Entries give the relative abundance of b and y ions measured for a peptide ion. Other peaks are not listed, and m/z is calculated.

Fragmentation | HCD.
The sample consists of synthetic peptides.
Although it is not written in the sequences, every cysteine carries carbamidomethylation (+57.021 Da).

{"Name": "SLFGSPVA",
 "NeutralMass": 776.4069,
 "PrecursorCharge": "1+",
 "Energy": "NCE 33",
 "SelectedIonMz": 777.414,
 "MZ": [189.123, 201.123, 286.176, 348.192, 373.208, 405.213, 430.230, 492.245, 577.298, 589.298, 688.366],
 "height": [0.070, 0.120, 1.000, 0.040, 0.110, 0.040, 0.020, 0.050, 0.020, 0.020, 0.020],
 "label": ["y2", "b2", "y3", "b3", "y4", "b4", "y5", "b5", "y6", "b6", "b7"]}

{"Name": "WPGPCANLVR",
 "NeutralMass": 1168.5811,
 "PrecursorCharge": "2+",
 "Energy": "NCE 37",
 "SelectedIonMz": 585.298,
 "MZ": [175.119, 274.187, 284.139, 341.161, 366.695, 387.271, 415.221, 443.732, 492.258, 501.314, 572.352, 732.382, 829.435, 886.456, 983.509],
 "height": [0.260, 0.060, 0.060, 0.070, 0.020, 0.070, 0.580, 0.110, 0.570, 0.160, 0.330, 0.350, 0.760, 1.000, 0.570],
 "label": ["y1", "y2", "b2", "b3", "y6²⁺", "y3", "y7²⁺", "y8²⁺", "y9²⁺", "y4", "y5", "y6", "y7", "y8", "y9"]}

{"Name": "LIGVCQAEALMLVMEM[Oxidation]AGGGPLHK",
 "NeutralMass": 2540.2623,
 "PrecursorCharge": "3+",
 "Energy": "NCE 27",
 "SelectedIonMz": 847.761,
 "MZ": [147.113, 227.175, 284.172, 284.197, 383.265, 442.226, 494.309, 506.748, 543.296, 551.330, 572.268, 608.352, 621.802, 665.373, 678.344, 736.410, 742.392, 743.864, 800.406, 835.925, 871.434, 883.445, 900.446, 935.965, 942.471, 999.994, 1012.488, 1055.555, 1080.009, 1143.529, 1158.054, 1186.596, 1214.596, 1242.597, 1299.680, 1355.681, 1398.748, 1486.721, 1799.885],
 "height": [0.042, 0.421, 0.032, 0.263, 0.105, 0.021, 0.042, 0.021, 0.042, 0.021, 0.063, 0.053, 0.032, 0.158, 0.032, 0.084, 0.032, 0.032, 0.032, 0.084, 0.011, 0.095, 0.126, 0.232, 0.063, 0.253, 0.147, 0.084, 0.674, 0.242, 1.000, 0.074, 0.032, 0.126, 0.032, 0.053, 0.042, 0.063, 0.021],
 "label": ["y1", "b2", "y2", "b3", "b4", "y9²⁺", "y4", "y10²⁺", "b5", "y5", "y11²⁺", "y6", "y12²⁺", "y7", "y13²⁺", "y8", "b7", "y14²⁺", "y15²⁺", "y16²⁺", "b8", "y9", "y17²⁺", "y18²⁺", "b9", "y19²⁺", "y10", "b10", "y20²⁺", "y11", "y22²⁺", "b11", "y23²⁺", "y12", "b12", "y13", "b13", "y14", "y17"]}

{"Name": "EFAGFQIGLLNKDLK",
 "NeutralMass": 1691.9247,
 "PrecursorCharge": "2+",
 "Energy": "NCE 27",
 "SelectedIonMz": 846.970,
 "MZ": [147.113, 260.197, 277.118, 348.155, 375.224, 405.177, 503.319, 552.245, 571.351, 617.362, 644.885, 673.396, 680.304, 708.914, 717.375, 730.446, 773.917, 782.448, 793.388, 843.530, 850.409, 900.551, 963.493, 1013.635, 1076.578, 1141.694, 1288.762, 1345.784, 1416.821, 1433.742, 1546.826],
 "height": [0.170, 0.540, 0.150, 0.060, 0.110, 0.100, 0.060, 0.130, 0.060, 0.170, 0.090, 0.320, 0.170, 0.440, 0.020, 0.160, 0.020, 0.160, 0.160, 0.100, 0.040, 1.000, 0.040, 0.460, 0.010, 0.300, 0.070, 0.120, 0.080, 0.210, 0.040],
 "label": ["y1", "y2", "b2", "b3", "y3", "b4", "y4", "b5", "y10²⁺", "y5", "y11²⁺", "y12²⁺", "b6", "y13²⁺", "b13²⁺", "y6", "b14²⁺", "y14²⁺", "b7", "y7", "b8", "y8", "b9", "y9", "b10", "y10", "y11", "y12", "y13", "b13", "b14"]}

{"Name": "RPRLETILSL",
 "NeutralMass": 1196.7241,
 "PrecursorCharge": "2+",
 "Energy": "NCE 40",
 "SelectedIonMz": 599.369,
 "MZ": [132.102, 219.134, 254.161, 326.698, 377.222, 433.764, 490.306, 533.822, 866.521, 1041.630],
 "height": [0.680, 0.830, 0.170, 0.680, 1.000, 0.920, 0.660, 0.490, 0.280, 0.230],
 "label": ["y1", "y2", "b2", "b5²⁺", "b6²⁺", "b7²⁺", "b8²⁺", "b9²⁺", "b7", "y9"]}

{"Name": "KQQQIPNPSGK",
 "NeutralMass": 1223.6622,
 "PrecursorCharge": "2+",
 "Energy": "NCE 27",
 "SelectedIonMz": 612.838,
 "MZ": [204.134, 257.161, 388.219, 539.786, 548.791, 599.315, 626.362, 712.399, 837.458, 840.457, 968.516, 1021.543, 1096.575],
 "height": [0.133, 0.067, 0.467, 0.200, 0.133, 1.000, 0.467, 0.133, 0.267, 0.133, 0.200, 0.067, 0.133],
 "label": ["y2", "b2", "y4", "b10²⁺", "y10²⁺", "y6", "b5", "y7", "b7", "y8", "y9", "b9", "y10"]}

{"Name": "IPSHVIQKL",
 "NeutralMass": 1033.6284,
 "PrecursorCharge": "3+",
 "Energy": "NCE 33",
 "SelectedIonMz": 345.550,
 "MZ": [132.102, 211.144, 260.197, 267.655, 369.237, 388.255, 412.753, 435.235, 461.279, 501.340, 534.303, 600.408, 737.467, 824.499],
 "height": [0.210, 0.020, 1.000, 0.040, 0.340, 0.260, 0.230, 0.080, 0.110, 0.270, 0.550, 0.220, 0.130, 0.100],
 "label": ["y1", "b2", "y2", "b5²⁺", "y6²⁺", "y3", "y7²⁺", "b4", "y8²⁺", "y4", "b5", "y5", "y6", "y7"]}

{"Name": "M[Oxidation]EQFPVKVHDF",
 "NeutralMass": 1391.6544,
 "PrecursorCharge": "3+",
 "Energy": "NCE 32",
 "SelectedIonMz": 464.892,
 "MZ": [166.086, 277.085, 281.113, 323.171, 372.706, 405.144, 418.172, 421.232, 438.718, 494.766, 517.241, 552.212, 558.795, 623.317, 645.336, 649.265, 744.404, 841.457, 975.497, 988.525],
 "height": [0.663, 0.120, 0.446, 0.065, 0.054, 0.272, 0.783, 1.000, 0.011, 0.370, 0.359, 0.152, 0.033, 0.054, 0.848, 0.022, 0.272, 0.630, 0.054, 0.087],
 "label": ["y1", "b2", "y2", "y5²⁺", "y6²⁺", "b3", "y3", "y7²⁺", "b7²⁺", "y8²⁺", "y4", "b4", "y9²⁺", "y10²⁺", "y5", "b5", "y6", "y7", "b8", "y8"]}

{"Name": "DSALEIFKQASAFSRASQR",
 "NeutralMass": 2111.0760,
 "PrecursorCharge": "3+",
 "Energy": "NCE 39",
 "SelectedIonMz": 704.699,
 "MZ": [175.119, 203.066, 274.103, 303.178, 387.187, 390.210, 426.228, 461.247, 461.746, 505.262, 516.230, 540.781, 595.806, 604.810, 617.348, 629.314, 668.858, 742.392, 776.383, 798.934, 863.455, 905.460, 919.997, 922.485, 955.516, 1009.517, 1080.554, 1208.613],
 "height": [0.326, 0.204, 0.439, 0.041, 0.173, 0.041, 0.020, 0.153, 0.031, 0.061, 0.133, 0.204, 0.041, 0.469, 0.010, 0.020, 0.551, 1.000, 0.010, 0.694, 0.704, 0.061, 0.235, 0.010, 0.092, 0.031, 0.041, 0.010],
 "label": ["y1", "b2", "b3", "y2", "b4", "y3", "y7²⁺", "y4", "y8²⁺", "y9²⁺", "b5", "y10²⁺", "b11²⁺", "y11²⁺", "y5", "b6", "y12²⁺", "y13²⁺", "b7", "y14²⁺", "y15²⁺", "b17²⁺", "y16²⁺", "y8", "y17²⁺", "y9", "y10", "y11"]}

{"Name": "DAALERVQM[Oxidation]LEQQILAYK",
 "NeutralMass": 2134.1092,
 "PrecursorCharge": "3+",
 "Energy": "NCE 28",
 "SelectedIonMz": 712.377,
 "MZ": [147.113, 187.071, 258.108, 310.176, 371.193, 381.213, 442.235, 494.297, 500.235, 515.753, 572.295, 607.381, 636.816, 656.336, 690.863, 735.440, 755.405, 764.875, 818.448, 821.417, 863.499, 882.969, 883.463, 913.477, 939.511, 975.030, 992.541, 1030.499, 1105.625, 1272.625],
 "height": [0.380, 0.830, 0.830, 0.260, 0.130, 0.380, 0.160, 0.230, 0.070, 0.600, 0.170, 0.200, 0.080, 0.150, 0.100, 0.230, 0.210, 0.250, 0.260, 0.140, 0.540, 1.000, 0.960, 0.070, 0.870, 0.960, 0.260, 0.160, 0.150, 0.110],
 "label": ["y1", "b2", "b3", "y2", "b4", "y3", "b8²⁺", "y4", "b5", "b9²⁺", "b10²⁺", "y5", "b11²⁺", "b6", "y11²⁺", "y6", "b7", "b13²⁺", "y13²⁺", "b14²⁺", "y7", "y14²⁺", "b8", "b16²⁺", "y15²⁺", "y16²⁺", "y8", "b9", "y9", "b11"]}

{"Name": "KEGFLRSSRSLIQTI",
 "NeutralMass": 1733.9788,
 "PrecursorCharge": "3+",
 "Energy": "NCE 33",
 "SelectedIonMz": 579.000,
 "MZ": [132.102, 233.150, 361.208, 366.214, 575.319, 631.354, 637.383, 687.896, 710.917, 731.420, 739.428, 751.926, 802.449, 803.949, 1004.573],
 "height": [0.150, 0.210, 0.010, 0.010, 0.010, 0.050, 0.020, 0.240, 0.010, 0.040, 0.560, 0.470, 0.120, 1.000, 0.010],
 "label": ["y1", "y2", "y3", "b6²⁺", "b5", "b11²⁺", "y11²⁺", "b12²⁺", "y12²⁺", "b6", "y13²⁺", "b13²⁺", "b14²⁺", "y14²⁺", "y9"]}